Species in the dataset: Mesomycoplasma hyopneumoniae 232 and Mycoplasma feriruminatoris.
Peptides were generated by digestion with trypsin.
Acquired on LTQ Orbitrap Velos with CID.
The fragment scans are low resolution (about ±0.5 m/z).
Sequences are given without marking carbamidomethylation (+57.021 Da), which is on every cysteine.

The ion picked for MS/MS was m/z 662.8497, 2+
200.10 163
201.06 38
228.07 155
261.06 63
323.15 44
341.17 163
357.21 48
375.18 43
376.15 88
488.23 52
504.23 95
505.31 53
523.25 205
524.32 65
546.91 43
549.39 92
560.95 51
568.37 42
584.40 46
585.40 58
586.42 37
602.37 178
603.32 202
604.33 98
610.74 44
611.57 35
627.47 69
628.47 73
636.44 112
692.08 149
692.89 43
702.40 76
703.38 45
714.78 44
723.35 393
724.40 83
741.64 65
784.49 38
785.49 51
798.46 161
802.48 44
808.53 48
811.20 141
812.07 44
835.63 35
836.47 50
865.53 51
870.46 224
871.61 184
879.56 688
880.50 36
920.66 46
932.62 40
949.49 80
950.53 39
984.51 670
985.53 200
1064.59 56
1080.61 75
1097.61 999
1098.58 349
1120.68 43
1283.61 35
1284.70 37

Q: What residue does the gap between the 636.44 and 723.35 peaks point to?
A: Difference 86.91, in line with serine (S) (residue mass 87.03).

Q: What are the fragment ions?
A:
261.06 → y2 +NK
376.15 → y3 +D
523.25 → y4 +F
636.44 → y5 +L
723.35 → y6 +S
870.46 → y7 +F
984.51 → y8 +N
1097.61 → y9 +I
549.39 → y9(2+)
228.07 → b2 +NI
341.17 → b3 +I
602.37 → b5 +NF
802.48 → b7 +SL
949.49 → b8 +F
1064.59 → b9 +D
1080.61 → y9-NH3
323.15 → b3-H2O
584.40 → b5-H2O
585.40 → b5-NH3
784.49 → b7-H2O
785.49 → b7-NH3
932.62 → b8-NH3
200.10 → a2
524.32 → y4+i
724.40 → y6+i
950.53 → b8+i
985.53 → y8+i
1098.58 → y9+i

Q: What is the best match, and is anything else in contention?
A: {"NIINFSLFDNK": "very high"}

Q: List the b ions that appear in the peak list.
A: b2, b3, b5, b7, b8 and b9.

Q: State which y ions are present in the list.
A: y2, y3, y4, y5, y6, y7, y8 and y9.

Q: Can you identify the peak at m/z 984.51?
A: The ion observed at m/z 984.51 is y8. It represents the last 8 residues (NFSLFDNK), charge 1+.